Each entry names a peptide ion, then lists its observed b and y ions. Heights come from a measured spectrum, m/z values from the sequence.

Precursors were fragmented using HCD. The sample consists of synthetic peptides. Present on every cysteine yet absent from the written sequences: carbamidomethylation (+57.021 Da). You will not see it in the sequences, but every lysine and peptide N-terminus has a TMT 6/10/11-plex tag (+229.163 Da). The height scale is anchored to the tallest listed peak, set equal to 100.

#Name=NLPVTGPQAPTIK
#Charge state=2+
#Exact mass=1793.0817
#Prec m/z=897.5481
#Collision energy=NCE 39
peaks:
344.213; 100 <b_1> / 376.276; 43 <y_1> / 457.297; 74 <b_2> / 489.360; 14 <y_2> / 554.350; 11 <b_3> / 590.407; 3 <y_3> / 653.418; 23 <b_4> / 687.460; 82 <y_4>
754.466; 16 <b_5> / 758.497; 23 <y_5> / 811.488; 12 <b_6> / 886.556; 2 <y_6> / 983.609; 15 <y_7> / 1036.599; 8 <b_8> / 1040.630; 15 <y_8> / 1107.636; 8 <b_9>
1141.678; 12 <y_9> / 1240.746; 3 <y_10> / 1305.736; 1 <b_11> / 1337.799; 15 <y_11>
$$$$

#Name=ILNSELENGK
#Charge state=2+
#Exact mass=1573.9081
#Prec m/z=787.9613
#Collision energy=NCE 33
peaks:
343.254; 100 <b_1> / 376.276; 19 <y_1> / 433.297; 30 <y_2> / 456.338; 61 <b_2> / 547.340; 50 <y_3> / 570.381; 36 <b_3> / 657.413; 17 <b_4> / 676.383; 34 <y_4>
786.456; 46 <b_5> / 789.467; 46 <y_5> / 899.540; 19 <b_6> / 918.509; 17 <y_6> / 1005.541; 33 <y_7> / 1028.583; 34 <b_7> / 1119.584; 47 <y_8> / 1142.625; 13 <b_8>
1232.668; 70 <y_9>
$$$$

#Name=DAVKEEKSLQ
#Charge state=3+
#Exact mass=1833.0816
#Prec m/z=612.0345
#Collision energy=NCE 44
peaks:
147.076; 17 <y_1> / 260.160; 3 <y_2> / 345.197; 100 <b_1> / 416.234; 71 <b_2> / 436.784; 6 <b_4++> / 501.305; 15 <b_5++> / 515.303; 49 <b_3> / 565.827; 19 <b_6++>
660.400; 3 <y_7++> / 704.450; 13 <y_4> / 744.455; 4 <b_7++> / 745.453; 6 <y_9++> / 833.493; 9 <y_5> / 872.561; 3 <b_4> / 962.536; 6 <y_6> / 1130.646; 3 <b_6>
$$$$

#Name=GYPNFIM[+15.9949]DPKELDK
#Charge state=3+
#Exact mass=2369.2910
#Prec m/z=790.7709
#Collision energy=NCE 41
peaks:
287.192; 44 <b_1> / 376.276; 60 <y_1> / 450.255; 58 <b_2> / 491.303; 8 <y_2> / 545.847; 6 <y_5++> / 547.308; 2 <b_3> / 594.374; 100 <y_6++> / 604.387; 9 <y_3>
651.887; 2 <y_7++> / 661.351; 16 <b_4> / 733.429; 7 <y_4> / 808.419; 12 <b_5> / 921.503; 5 <b_6> / 1183.566; 1 <b_8> / 1187.740; 5 <y_6>
$$$$

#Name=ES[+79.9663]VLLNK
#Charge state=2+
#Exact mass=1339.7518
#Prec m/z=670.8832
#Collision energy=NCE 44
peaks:
359.213; 100 <b_1> / 376.276; 81 <y_1> / 490.319; 91 <y_2> / 526.211; 9 <b_2> / 603.403; 63 <y_3> / 625.280; 2 <b_3> / 716.487; 41 <y_4> / 738.364; 7 <b_4>
815.555; 13 <y_5>
$$$$

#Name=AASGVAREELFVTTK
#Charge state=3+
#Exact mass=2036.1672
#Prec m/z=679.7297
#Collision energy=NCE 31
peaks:
301.207; 39 <b_1> / 372.244; 20 <b_2> / 376.276; 44 <y_1> / 421.756; 41 <b_7++> / 459.276; 11 <b_3> / 477.323; 41 <y_2> / 486.277; 23 <b_8++> / 516.298; 4 <b_4>
550.799; 100 <b_9++> / 578.371; 100 <y_3> / 607.341; 27 <b_10++> / 615.366; 28 <b_5> / 676.393; 8 <y_9++> / 677.440; 72 <y_4> / 680.875; 54 <b_11++> / 686.403; 17 <b_6>
730.409; 40 <b_12++> / 780.933; 17 <b_13++> / 789.956; 10 <y_12++> / 824.508; 38 <y_5> / 831.457; 6 <b_14++> / 833.472; 23 <y_13++> / 868.991; 41 <y_14++> / 937.592; 24 <y_6>
1066.635; 7 <y_7>
$$$$

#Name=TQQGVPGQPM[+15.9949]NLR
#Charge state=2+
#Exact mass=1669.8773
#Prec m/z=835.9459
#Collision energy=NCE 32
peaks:
175.119; 22 <y_1> / 331.218; 19 <b_1> / 402.246; 3 <y_3> / 459.276; 17 <b_2> / 587.335; 19 <b_3> / 644.357; 33 <b_4> / 646.334; 8 <y_5> / 743.425; 100 <b_5>
897.499; 6 <b_7> / 928.467; 31 <y_8> / 1025.558; 39 <b_8> / 1084.557; 8 <y_10> / 1212.615; 6 <y_11> / 1340.674; 3 <y_12> / 1496.773; 3 <b_12>
$$$$

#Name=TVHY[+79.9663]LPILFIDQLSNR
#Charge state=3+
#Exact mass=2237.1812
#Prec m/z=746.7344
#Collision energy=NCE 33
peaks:
175.119; 2 <y_1> / 284.176; 10 <b_3++> / 289.162; 2 <y_2> / 376.194; 6 <y_3> / 405.691; 58 <b_4++> / 430.286; 4 <b_2> / 462.233; 100 <b_5++> / 489.278; 5 <y_4>
496.762; 3 <y_8++> / 510.759; 26 <b_6++> / 553.304; 23 <y_9++> / 567.302; 37 <b_7++> / 609.846; 2 <y_10++> / 617.337; 13 <y_5> / 623.844; 12 <b_8++> / 658.372; 4 <y_11++>
697.378; 2 <b_9++> / 732.363; 17 <y_6> / 810.375; 8 <b_4> / 845.448; 14 <y_7> / 923.459; 18 <b_5> / 992.516; 23 <y_8> / 1105.600; 21 <y_9> / 1133.596; 3 <b_7>
1218.684; 3 <y_10> / 1246.680; 1 <b_8> / 1315.737; 10 <y_11>
$$$$

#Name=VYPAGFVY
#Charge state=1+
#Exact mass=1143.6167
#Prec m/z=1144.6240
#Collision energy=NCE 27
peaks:
281.150; 1 <y_2> / 329.239; 36 <b_1> / 492.302; 100 <b_2> / 589.355; 4 <b_3> / 653.329; 30 <y_6> / 660.392; 22 <b_4> / 717.413; 19 <b_5> / 816.393; 35 <y_7>
864.482; 44 <b_6> / 963.550; 50 <b_7>
$$$$

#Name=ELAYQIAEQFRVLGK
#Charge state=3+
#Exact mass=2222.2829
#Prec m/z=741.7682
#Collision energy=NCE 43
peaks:
359.213; 87 <b_1> / 376.276; 19 <y_1> / 433.297; 45 <y_2> / 472.297; 59 <b_2> / 538.843; 8 <y_7++> / 543.334; 100 <b_3> / 546.381; 41 <y_3> / 603.364; 2 <y_8++>
638.882; 3 <y_9++> / 645.450; 27 <y_4> / 695.424; 2 <y_10++> / 706.397; 55 <b_4> / 759.454; 2 <y_11++> / 789.927; 5 <b_11++> / 801.551; 2 <y_5> / 834.456; 69 <b_5>
840.985; 3 <y_12++> / 876.504; 5 <y_13++> / 933.046; 6 <y_14++> / 947.540; 19 <b_6> / 1018.577; 11 <b_7> / 1076.678; 4 <y_7> / 1147.620; 7 <b_8> / 1205.720; 5 <y_8>
1275.678; 2 <b_9> / 1276.757; 16 <y_9> / 1389.842; 8 <y_10> / 1517.900; 5 <y_11> / 1680.964; 4 <y_12> / 1752.001; 2 <y_13>
$$$$

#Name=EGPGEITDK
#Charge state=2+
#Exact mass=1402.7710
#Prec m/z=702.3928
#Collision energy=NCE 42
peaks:
359.213; 64 <b_1> / 376.276; 100 <y_1> / 416.234; 28 <b_2> / 491.303; 14 <y_2> / 513.287; 4 <b_3> / 570.308; 8 <b_4> / 592.350; 22 <y_3> / 699.351; 30 <b_5>
705.434; 12 <y_4> / 812.435; 8 <b_6> / 834.477; 3 <y_5> / 891.498; 4 <y_6> / 913.483; 3 <b_7> / 988.551; 6 <y_7> / 1028.510; 12 <b_8> / 1045.573; 11 <y_8>
$$$$

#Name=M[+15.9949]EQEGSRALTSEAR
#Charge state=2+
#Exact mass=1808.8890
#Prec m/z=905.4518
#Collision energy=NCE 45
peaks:
175.119; 75 <y_1> / 246.156; 100 <y_2> / 375.199; 6 <y_3> / 452.254; 6 <y_8++> / 462.231; 14 <y_4> / 495.770; 2 <y_9++> / 524.281; 8 <y_10++> / 563.278; 11 <y_5>
634.307; 2 <b_3> / 652.831; 6 <y_12++> / 676.362; 10 <y_6> / 717.353; 5 <y_13++> / 747.400; 16 <y_7> / 1433.698; 4 <y_13>
$$$$

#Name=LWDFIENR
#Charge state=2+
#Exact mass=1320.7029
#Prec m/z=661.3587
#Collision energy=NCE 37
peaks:
175.119; 39 <y_1> / 289.162; 46 <y_2> / 343.254; 58 <b_1> / 418.204; 7 <y_3> / 529.334; 12 <b_2> / 531.289; 7 <y_4> / 644.361; 100 <b_3> / 678.357; 90 <y_5>
791.429; 63 <b_4> / 793.384; 17 <y_6> / 904.513; 27 <b_5> / 979.463; 47 <y_7> / 1033.556; 25 <b_6>
$$$$

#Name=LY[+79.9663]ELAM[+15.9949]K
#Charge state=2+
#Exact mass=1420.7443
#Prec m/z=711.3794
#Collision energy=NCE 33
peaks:
343.254; 100 <b_1> / 376.276; 95 <y_1> / 523.311; 32 <y_2> / 586.284; 31 <b_2> / 594.348; 32 <y_3> / 707.432; 25 <y_4> / 715.327; 58 <b_3> / 828.411; 37 <b_4>
836.475; 10 <y_5> / 899.448; 41 <b_5> / 1046.483; 11 <b_6> / 1079.505; 17 <y_6>
$$$$